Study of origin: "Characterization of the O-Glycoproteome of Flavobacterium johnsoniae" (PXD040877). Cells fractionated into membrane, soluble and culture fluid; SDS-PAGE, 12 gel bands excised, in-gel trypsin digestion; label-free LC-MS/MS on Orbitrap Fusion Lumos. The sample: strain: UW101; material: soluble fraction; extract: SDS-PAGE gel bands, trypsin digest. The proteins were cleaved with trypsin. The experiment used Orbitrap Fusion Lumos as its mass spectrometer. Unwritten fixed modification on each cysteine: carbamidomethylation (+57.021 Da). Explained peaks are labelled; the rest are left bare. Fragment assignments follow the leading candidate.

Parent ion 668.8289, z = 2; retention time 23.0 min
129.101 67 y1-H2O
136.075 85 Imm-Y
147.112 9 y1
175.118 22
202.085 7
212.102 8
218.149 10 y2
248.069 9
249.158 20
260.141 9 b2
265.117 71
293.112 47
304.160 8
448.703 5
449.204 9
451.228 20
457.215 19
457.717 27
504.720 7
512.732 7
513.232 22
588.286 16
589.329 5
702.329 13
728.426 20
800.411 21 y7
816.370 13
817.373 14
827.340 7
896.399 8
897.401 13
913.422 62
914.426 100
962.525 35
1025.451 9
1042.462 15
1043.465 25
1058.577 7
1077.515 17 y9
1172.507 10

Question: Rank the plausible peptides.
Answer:
#1 MKYNPNEIEAK (firm)

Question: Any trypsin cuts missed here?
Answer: 1 in total, after K2.

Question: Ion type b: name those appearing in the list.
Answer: b2.

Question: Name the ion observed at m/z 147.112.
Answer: m/z 147.112 = y1; the last residue (K), charge 1+.

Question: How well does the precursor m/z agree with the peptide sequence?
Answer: The theoretical m/z is 668.8319, which gives an error of -4.5 ppm.